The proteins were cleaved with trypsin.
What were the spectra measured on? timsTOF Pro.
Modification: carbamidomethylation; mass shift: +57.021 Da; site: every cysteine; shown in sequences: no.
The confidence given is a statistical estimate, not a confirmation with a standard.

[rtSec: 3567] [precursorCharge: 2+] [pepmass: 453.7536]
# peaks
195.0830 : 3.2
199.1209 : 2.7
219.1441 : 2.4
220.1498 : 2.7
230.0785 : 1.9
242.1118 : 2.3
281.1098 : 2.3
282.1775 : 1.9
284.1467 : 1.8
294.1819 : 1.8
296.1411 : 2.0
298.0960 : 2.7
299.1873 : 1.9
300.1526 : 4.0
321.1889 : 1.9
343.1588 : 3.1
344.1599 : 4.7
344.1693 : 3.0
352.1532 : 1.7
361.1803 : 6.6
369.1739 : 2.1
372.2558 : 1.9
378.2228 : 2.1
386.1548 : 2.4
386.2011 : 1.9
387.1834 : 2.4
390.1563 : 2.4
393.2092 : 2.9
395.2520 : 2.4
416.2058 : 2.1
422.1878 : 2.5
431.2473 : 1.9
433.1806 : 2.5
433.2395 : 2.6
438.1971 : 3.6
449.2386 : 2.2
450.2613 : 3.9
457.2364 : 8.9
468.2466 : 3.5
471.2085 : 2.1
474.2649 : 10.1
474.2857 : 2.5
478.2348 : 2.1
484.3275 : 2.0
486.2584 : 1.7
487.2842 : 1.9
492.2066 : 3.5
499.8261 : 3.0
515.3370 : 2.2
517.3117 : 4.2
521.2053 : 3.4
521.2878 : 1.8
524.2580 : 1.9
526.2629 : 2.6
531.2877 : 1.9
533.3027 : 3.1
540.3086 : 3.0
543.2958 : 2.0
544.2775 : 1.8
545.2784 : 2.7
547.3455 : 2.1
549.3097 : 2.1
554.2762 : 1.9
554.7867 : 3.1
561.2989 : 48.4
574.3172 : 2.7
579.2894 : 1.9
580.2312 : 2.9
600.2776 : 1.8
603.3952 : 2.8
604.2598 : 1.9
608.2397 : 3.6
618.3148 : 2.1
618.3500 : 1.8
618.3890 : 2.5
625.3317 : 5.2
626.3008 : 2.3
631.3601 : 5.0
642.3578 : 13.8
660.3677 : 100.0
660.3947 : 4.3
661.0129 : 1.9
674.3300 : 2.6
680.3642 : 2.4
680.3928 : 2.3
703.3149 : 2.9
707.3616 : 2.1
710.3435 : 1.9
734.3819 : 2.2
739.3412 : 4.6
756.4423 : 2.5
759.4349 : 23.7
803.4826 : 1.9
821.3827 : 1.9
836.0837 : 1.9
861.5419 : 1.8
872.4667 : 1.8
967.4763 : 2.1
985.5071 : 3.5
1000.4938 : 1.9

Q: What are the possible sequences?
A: FVVSLGER
ID confidence: high

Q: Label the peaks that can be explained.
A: LGE internal (300.1526); y3-NH3 (344.1599); y3 (361.1803); SLGE internal (387.1834); b4 (433.2395); y4-NH3 (457.2364); y4 (474.2649); y5-H2O (543.2958); y5-NH3 (544.2775); y5 (561.2989); y6-H2O (642.3578); y6 (660.3677); y7 (759.4349)

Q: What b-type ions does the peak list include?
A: b4.

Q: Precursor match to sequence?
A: Theory gives m/z 453.7558; the error is then -4.9 ppm.

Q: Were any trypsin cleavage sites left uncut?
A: Missed cleavages: none.

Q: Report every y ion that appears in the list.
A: y3, y4, y5, y6 and y7.